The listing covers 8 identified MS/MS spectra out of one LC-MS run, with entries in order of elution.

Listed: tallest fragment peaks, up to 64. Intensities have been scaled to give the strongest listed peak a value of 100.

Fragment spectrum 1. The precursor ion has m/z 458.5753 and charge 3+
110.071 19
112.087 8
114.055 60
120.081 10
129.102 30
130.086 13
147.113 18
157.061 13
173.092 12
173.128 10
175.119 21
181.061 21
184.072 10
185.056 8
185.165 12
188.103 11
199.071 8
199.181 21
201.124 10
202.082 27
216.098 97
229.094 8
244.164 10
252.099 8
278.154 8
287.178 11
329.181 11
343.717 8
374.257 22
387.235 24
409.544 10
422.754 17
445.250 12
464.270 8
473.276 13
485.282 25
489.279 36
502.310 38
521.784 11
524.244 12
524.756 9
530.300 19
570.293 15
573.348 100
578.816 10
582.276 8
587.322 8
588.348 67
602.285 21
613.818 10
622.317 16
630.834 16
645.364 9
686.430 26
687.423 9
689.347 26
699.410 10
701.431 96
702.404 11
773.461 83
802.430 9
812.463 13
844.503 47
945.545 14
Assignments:
R-NH3 immonium 112.087
b(1) 114.055
y(1)-H2O 129.102
y(1)-NH3 130.086
y(1) 147.113
a(2) 173.092
internal-SI-CO 173.128
internal-SN-H2O 184.072
internal-SI 201.124
internal-SN 202.082
internal-NN 229.094
y(5)(2+) 287.178
y(6)(2+) 343.717
y(3) 374.257
y(7)(2+) 387.235
y(8)(2+) 422.754
y(9)-H2O(2+) 464.270
y(9)(2+) 473.276
y(4)-NH3 485.282
y(4) 502.310
y(10)-NH3(2+) 521.784
y(10)(2+) 530.300
y(5) 573.348
y(11)-NH3(2+) 578.816
y(11)(2+) 587.322
y(12)-NH3(2+) 622.317
y(12)(2+) 630.834
y(6) 686.430
y(7) 773.461
y(8) 844.503
y(9) 945.545
Proposed sequence: [Acetyl]-ASNNTASIAQARK [99%]
Calculated mass: 1372.7059 Da | Residues the ladder does not order: A11-R12
Probable second peptide in the scan: SQIVTNVR [z=2] - y(1) 175.119, b(2) 216.098, b(3) 329.181, y(4) 489.279, y(5) 588.348, y(6) 701.431

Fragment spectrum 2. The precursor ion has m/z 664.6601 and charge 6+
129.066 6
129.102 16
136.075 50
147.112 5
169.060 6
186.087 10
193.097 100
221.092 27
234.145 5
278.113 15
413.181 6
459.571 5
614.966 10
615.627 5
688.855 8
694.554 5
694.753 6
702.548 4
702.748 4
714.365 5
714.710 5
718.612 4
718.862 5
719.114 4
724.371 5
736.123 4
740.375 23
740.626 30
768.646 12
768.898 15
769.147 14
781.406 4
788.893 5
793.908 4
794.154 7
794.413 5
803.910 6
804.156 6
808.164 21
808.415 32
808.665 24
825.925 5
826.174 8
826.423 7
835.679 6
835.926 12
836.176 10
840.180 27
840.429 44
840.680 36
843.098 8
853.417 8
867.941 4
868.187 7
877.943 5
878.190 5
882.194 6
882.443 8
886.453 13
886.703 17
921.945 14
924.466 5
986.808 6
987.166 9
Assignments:
y(1)-H2O 129.102
Y immonium 136.075
y(1) 147.112
internal-GAG 186.087
a(2) 193.097
b(2) 221.092
y(2) 234.145
b(3) 278.113
y(13)(3+) 459.571
y(17)(3+) 614.966
y(13)(2+) 688.855
y(14)(2+) 724.371
y(15)(2+) 788.893
y(24)(3+) 843.098
y(16)(2+) 853.417
Proposed sequence: GYGYGQGAGTLSTDKGESLGIKHEEAPGHRPTTNPNASK [90%]
Calculated mass: 3981.9205 Da | Residues the ladder does not order: G1-Y2, Y4-K15, G16-K22, P27-A37

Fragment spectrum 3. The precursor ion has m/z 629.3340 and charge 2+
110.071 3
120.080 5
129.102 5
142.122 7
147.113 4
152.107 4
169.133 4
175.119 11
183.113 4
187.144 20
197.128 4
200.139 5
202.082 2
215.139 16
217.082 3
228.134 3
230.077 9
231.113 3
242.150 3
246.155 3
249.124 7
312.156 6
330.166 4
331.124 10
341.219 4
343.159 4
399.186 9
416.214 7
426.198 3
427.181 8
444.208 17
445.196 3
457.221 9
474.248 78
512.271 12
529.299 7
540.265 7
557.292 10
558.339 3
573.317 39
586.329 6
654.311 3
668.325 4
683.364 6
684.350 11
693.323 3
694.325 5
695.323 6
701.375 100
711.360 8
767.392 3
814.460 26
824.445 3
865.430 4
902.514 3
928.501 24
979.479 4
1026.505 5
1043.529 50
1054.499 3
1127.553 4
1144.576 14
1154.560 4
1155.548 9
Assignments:
y(1) 175.119
a(2) 187.144
b(2)-H2O 197.128
internal-NI-CO 200.139
internal-DN-CO 202.082
b(2) 215.139
internal-TD 217.082
internal-NI 228.134
internal-DN 230.077
internal-IQ 242.150
y(2) 246.155
b(3)-H2O 312.156
b(3) 330.166
internal-TDN 331.124
internal-IQV 341.219
internal-DNI 343.159
a(4) 416.214
b(4)-H2O 426.198
b(4)-NH3 427.181
b(4) 444.208
y(4)-NH3 457.221
y(4) 474.248
a(5) 529.299
b(5)-NH3 540.265
b(5) 557.292
y(5) 573.317
b(6)-NH3 668.325
y(6)-NH3 684.350
y(6) 701.375
b(7)-NH3 767.392
y(7) 814.460
y(8) 928.501
y(9)-NH3 1026.505
y(9) 1043.529
y(10)-NH3 1127.553
y(10) 1144.576
Proposed sequence: LTDNIQVPMAR [99%]
Calculated mass: 1256.6547 Da | Residues the ladder does not order: P8-M9

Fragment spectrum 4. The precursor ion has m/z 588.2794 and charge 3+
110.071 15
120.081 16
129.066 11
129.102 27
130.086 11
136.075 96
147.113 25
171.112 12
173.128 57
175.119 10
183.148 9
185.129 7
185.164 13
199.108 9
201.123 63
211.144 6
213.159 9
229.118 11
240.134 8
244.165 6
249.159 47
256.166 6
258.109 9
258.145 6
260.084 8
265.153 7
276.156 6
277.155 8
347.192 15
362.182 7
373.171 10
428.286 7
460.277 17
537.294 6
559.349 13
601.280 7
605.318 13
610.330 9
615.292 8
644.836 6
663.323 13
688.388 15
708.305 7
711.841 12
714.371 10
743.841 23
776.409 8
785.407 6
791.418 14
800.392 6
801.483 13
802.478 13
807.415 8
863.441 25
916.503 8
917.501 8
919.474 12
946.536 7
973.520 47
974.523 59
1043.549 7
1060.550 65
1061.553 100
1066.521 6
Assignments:
y(1)-H2O 129.102
y(1)-NH3 130.086
Y immonium 136.075
y(1) 147.113
a(2) 249.159
internal-GAE 258.109
b(2) 277.155
y(5) 605.318
y(10)(2+) 615.292
y(13)-CH4SO(2+) 711.841
y(13)(2+) 743.841
y(7) 791.418
y(8) 919.474
y(9) 1066.521
Proposed sequence: YLGAEYM[Oxidation]QSVGNMRK [99%]
Calculated mass: 1761.8178 Da | Residues the ladder does not order: Y1-L2, G3-E5, S9-V10, G11-R14
Probable second peptide in the scan: ISGDLEVLAEK [z=2] - b(2) 201.123, b(3) 258.145, y(2) 276.156, y(3) 347.192, b(4) 373.171, y(4) 460.277, y(5) 559.349, y(6) 688.388, b(7) 714.371, y(8) 916.503, y(9) 973.520, y(10) 1060.550

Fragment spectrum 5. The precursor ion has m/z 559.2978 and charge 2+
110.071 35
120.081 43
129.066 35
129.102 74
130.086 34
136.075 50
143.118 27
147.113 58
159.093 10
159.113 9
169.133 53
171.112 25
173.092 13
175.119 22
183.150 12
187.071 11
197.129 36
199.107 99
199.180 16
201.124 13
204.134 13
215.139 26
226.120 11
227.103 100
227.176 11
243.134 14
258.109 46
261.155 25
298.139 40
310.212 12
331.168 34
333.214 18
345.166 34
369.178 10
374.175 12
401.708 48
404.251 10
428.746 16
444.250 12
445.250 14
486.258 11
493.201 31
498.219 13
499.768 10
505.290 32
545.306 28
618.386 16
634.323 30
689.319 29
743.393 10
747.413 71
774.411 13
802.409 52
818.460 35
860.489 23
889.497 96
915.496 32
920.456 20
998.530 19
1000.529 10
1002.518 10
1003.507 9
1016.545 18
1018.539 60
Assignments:
b(2) 129.066
y(1)-H2O 129.102
y(1)-NH3 130.086
y(1) 147.113
b(3) 258.109
y(2) 261.155
y(8)-H2O(2+) 486.258
y(5) 634.323
y(6) 747.413
y(7) 860.489
Proposed sequence: AGEIIEMINK [99%]
Calculated mass: 1116.5849 Da | Residues the ladder does not order: A1-G2, E6-I8

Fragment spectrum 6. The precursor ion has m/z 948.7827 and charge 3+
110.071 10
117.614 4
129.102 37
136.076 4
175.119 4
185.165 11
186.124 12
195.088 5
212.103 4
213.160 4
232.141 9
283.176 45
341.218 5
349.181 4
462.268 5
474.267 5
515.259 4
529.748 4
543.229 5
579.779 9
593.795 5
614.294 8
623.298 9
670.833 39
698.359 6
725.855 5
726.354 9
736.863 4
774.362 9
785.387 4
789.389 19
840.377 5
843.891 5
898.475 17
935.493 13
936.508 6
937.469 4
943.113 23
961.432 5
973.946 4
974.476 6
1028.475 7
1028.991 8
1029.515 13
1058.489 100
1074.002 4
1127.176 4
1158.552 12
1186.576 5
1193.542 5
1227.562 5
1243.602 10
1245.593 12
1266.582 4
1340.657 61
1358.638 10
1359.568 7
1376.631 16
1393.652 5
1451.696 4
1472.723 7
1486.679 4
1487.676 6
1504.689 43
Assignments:
y(1) 175.119
b(2) 186.124
y(2) 232.141
internal-PGK 283.176
y(4) 474.267
b(9)(2+) 515.259
y(9)(2+) 529.748
b(10)(2+) 579.779
y(10)(2+) 593.795
b(11)-H2O(2+) 614.294
b(11)(2+) 623.298
y(12)(2+) 670.833
b(6) 698.359
y(13)-H2O(2+) 725.855
y(13)-NH3(2+) 726.354
b(7) 785.387
y(6) 789.389
y(15)(2+) 843.891
b(8) 898.475
p-NH3(3+) 943.113
y(8) 961.432
y(17)(2+) 973.946
b(19)(2+) 1028.475
b(9) 1029.515
y(9) 1058.489
y(19)(2+) 1074.002
b(10) 1158.552
y(10) 1186.576
y(21)-NH3(2+) 1193.542
b(11)-H2O 1227.562
y(11) 1243.602
b(11) 1245.593
y(12) 1340.657
y(24)(2+) 1358.638
b(12) 1376.631
y(13)-NH3 1451.696
b(13)-H2O 1486.679
b(13)-NH3 1487.676
b(13) 1504.689
Proposed sequence: KGQQQQSLMESMQPGKPGDWELEGR [99%]
Calculated mass: 2843.3331 Da | Residues the ladder does not order: G18-D19, W20-E21, L22-E23

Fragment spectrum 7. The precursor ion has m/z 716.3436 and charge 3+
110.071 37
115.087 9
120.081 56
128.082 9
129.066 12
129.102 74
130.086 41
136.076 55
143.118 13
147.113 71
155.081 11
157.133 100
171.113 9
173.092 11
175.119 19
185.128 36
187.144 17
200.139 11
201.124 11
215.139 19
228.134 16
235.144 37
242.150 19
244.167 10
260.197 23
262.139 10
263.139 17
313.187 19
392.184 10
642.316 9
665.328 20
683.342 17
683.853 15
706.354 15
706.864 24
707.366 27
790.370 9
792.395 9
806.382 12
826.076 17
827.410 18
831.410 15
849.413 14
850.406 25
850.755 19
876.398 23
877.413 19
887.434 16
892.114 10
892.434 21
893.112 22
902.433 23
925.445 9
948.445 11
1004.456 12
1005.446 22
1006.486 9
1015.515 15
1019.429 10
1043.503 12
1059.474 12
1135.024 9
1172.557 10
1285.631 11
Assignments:
H immonium 110.071
y(1)-H2O 129.102
y(1)-NH3 130.086
Y immonium 136.076
y(1) 147.113
y(2) 262.139
y(7) 831.410
b(14)-H2O(2+) 850.406
y(8) 902.433
y(9) 1015.515
b(8) 1019.429
Proposed sequence: SQKWDEMNILATYHPADK [90%]
Calculated mass: 2146.0153 Da | Residues the ladder does not order: S1-N8, T12-A16

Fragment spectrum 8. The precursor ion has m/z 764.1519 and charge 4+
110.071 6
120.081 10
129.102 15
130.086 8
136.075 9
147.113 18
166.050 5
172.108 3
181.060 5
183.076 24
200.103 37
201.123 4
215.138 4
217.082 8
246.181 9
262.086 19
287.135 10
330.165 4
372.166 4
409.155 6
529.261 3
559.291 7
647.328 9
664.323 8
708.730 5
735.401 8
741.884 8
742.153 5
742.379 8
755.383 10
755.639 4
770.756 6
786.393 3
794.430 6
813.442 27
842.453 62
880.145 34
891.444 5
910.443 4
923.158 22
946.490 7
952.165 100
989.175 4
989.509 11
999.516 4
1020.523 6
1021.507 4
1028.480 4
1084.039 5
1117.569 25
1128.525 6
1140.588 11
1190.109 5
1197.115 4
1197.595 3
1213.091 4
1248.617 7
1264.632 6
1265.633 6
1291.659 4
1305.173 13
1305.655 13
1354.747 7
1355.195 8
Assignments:
y(1)-H2O 129.102
y(1)-NH3 130.086
y(1) 147.113
a(2) 172.108
b(2)-NH3 183.076
b(2) 200.103
internal-LS 201.123
internal-SE 217.082
y(2) 246.181
b(3) 287.135
internal-SEL 330.165
b(5) 529.261
y(19)(3+) 708.730
y(21)(3+) 770.756
y(22)(3+) 794.430
y(23)(3+) 813.442
y(24)(3+) 842.453
y(25)(3+) 880.145
y(26)(3+) 923.158
y(27)(3+) 952.165
Proposed sequence: AQSELSGAADEAARAEIQIRIEANEALVK [90%]
Calculated mass: 3052.5789 Da | Residues the ladder does not order: A1-Q2, A9-D10, E11-L27

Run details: Species in the dataset: Homo sapiens and Mus musculus. The sample: strain: C57BL/6; material: cerebellum; genotype: wild type; extract: whole tissue lysate (8 M urea); method: Orbitrap Exploris 480. Proteins were digested with trypsin. Fragmentation used: HCD.